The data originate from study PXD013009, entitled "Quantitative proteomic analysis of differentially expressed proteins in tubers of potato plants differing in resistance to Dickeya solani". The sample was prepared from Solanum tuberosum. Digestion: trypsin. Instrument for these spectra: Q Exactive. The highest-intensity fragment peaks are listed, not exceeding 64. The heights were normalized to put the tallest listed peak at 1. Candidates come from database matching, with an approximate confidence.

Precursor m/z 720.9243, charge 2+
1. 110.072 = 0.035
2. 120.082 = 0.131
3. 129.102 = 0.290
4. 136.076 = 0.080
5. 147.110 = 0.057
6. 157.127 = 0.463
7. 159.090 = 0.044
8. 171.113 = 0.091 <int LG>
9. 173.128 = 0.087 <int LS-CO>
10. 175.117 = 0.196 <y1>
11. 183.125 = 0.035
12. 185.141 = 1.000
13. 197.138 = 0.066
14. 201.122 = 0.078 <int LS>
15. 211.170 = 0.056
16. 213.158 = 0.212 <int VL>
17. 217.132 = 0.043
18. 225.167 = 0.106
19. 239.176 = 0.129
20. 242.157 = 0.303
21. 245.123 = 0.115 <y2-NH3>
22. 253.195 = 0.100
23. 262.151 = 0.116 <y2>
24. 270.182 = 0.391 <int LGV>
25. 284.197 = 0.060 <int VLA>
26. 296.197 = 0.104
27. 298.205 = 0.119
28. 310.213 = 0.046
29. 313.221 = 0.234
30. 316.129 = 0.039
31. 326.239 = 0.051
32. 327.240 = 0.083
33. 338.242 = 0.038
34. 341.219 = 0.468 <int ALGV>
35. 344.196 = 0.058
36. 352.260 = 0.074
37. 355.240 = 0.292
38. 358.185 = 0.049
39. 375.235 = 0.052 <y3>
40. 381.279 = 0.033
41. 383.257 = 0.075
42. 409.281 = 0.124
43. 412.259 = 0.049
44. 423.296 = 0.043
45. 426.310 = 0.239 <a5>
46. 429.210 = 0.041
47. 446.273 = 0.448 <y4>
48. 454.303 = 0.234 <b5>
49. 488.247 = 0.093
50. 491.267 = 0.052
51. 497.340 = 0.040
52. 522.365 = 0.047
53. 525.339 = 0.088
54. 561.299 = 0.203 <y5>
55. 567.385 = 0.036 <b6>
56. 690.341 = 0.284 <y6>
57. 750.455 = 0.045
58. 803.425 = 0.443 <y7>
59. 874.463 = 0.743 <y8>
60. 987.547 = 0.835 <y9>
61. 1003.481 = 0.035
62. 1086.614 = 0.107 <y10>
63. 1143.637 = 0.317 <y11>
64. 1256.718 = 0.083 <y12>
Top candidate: LALGVLALEDALSR
Conf.: 0.99
Close rivals: none
Mods: none | Elemental formula: C64H113N17O20 | Intensity explained: 54% | Backbone bonds with an ion: 12 of 13 | Neutral mass: 1439.834 Da | Residues whose order the peaks leave open: L1-A2